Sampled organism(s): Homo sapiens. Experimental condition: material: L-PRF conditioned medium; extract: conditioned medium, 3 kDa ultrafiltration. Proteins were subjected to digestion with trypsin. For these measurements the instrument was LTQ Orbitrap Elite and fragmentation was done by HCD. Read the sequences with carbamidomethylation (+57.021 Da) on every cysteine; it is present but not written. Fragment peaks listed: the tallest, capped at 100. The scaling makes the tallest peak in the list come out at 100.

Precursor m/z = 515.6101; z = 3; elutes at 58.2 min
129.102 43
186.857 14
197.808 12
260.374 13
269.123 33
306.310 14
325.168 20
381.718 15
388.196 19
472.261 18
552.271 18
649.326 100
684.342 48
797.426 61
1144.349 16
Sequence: M(+15.99)KPVPDLVPGNFKS
Estimated confidence: likely, 80%
Other contenders: MKP(+15.99)VPDLVPGNFKS [unlikely, 5%]
Taxon: Homo sapiens
Observed mass: 1543.808 Da
What each peak is for the first candidate: 552.271 = y5; 649.326 = y6; 325.168 = y6 2+; 472.261 = b4; 684.342 = b6; 797.426 = b7; 269.123 = internal-PGN